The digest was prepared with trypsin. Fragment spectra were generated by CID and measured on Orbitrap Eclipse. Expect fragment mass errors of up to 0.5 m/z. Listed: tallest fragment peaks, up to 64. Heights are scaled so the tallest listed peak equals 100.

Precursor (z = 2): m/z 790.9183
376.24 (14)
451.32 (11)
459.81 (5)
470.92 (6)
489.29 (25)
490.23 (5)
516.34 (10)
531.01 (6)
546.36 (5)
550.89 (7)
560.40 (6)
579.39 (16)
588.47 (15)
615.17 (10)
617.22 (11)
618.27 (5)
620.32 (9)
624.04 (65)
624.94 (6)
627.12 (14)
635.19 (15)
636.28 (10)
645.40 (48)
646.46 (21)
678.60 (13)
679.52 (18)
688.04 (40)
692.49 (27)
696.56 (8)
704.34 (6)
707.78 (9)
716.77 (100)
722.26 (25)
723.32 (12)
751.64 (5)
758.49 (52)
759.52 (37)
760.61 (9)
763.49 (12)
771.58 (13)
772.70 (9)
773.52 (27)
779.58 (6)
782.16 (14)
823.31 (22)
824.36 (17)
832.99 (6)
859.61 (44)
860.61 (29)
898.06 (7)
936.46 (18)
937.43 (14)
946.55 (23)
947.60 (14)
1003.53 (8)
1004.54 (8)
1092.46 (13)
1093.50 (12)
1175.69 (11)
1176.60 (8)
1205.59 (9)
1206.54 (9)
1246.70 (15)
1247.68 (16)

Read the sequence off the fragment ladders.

Precursor at m/z 790.9183 and 2+, hence neutral mass 1579.822 Da.

We read the y series from the C-terminus, starting from water plus a proton (19.018):
y(n) 635.19: +616.17 = a stretch that the mass alone does not identify
y(n) 722.26: +87.07 = S
y(n) 823.31: +101.05 = T
y(n) 936.46: +113.15 = L/I
y(n) 1092.46: +156.00 = perhaps R, or G + V (order unknown)
y(n) 1205.59: +113.13 = L/I
From the final y ion to the whole peptide (MH+): 375.24 = A with the terminal +304.21

b ladder from the N-terminus, baseline proton = 1.007:
b1 376.24: +375.23 = A with the terminal +304.21
b2 489.29: +113.05 = L/I
b3 546.36: +57.07 = G
b4 645.40: +99.04 = V
b5 758.49: +113.09 = L/I
b6 859.61: +101.12 = T
b7 946.55: +86.94 = S
b8 1003.53: +56.98 = G
b10 1175.69: +172.16 = perhaps A + T, or D + G (order unknown)
b11 1246.70: +71.01 = A
MH+ minus water minus the last b ion: 316.12 = perhaps C(+57.02) + R (order unknown)

These singly charged ions give only part of the sequence: (+304.21)-ALGVLTSG{172.16}A{316.12}. Mass does not tell L from I, so L stands for either.

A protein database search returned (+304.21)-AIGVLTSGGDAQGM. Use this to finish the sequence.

Gap 172.16 -> GD (172.048)
Gap 316.12 -> QGM (316.121)
Whole peptide: calculated 1579.820 Da, measured 1579.822.

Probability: 0.99
Ion assignments:
ion	m/z
b1	376.24
b2	489.29
b2 M+1	490.23
b3	546.36
y7-H2O	617.22
y7	635.19
b4	645.40
b4 M+1	646.46
y8-H2O	704.34
y8	722.26
y8 M+1	723.32
b5	758.49
parent-H2O++	782.16
y9	823.31
b6	859.61
b6 M+1	860.61
y10	936.46
b7	946.55
b7 M+1	947.60
b8	1003.53
y12	1092.46
b10	1175.69
b10 M+1	1176.60
y13	1205.59
y13 M+1	1206.54
b11	1246.70